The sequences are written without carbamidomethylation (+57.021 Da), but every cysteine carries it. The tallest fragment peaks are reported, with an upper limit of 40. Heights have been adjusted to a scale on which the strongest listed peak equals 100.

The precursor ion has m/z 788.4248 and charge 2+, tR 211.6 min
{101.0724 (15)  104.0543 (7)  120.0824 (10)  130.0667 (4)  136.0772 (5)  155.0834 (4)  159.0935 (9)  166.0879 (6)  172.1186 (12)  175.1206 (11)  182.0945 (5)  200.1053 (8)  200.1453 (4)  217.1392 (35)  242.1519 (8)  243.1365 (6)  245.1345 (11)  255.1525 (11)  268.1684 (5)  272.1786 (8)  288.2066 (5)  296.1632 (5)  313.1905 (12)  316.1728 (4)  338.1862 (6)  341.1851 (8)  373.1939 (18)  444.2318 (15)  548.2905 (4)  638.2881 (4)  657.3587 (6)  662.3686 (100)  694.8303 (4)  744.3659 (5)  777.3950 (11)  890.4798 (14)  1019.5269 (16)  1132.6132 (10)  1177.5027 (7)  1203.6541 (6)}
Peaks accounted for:
  101.0724 Q immonium
  104.0543 M immonium
  136.0772 Y immonium
  175.1206 y1
  200.1053 int. QA
  217.1392 a2
  242.1519 int. IQ
  243.1365 int. LE
  245.1345 b2
  313.1905 int. IQA
  338.1862 y2
  373.1939 b3
  444.2318 b4
  548.2905 y4-NH3
  657.3587 y11-H2O^2
  662.3686 y5
  777.3950 y6
  890.4798 y7
  1019.5269 y8
  1132.6132 y9
  1203.6541 y10
Assignment: MIQALELDPNLYR
Est. probability: 90%
Calculated mass: 1574.8127 Da; Error: +14.2 ppm; Matched intensity: 73%; Bond coverage: 9 of 12; Order taken from the database: M1-I2, P9-L11

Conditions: Sample: Homo sapiens. Sample details: material: cell line. Ions fragmented via HCD.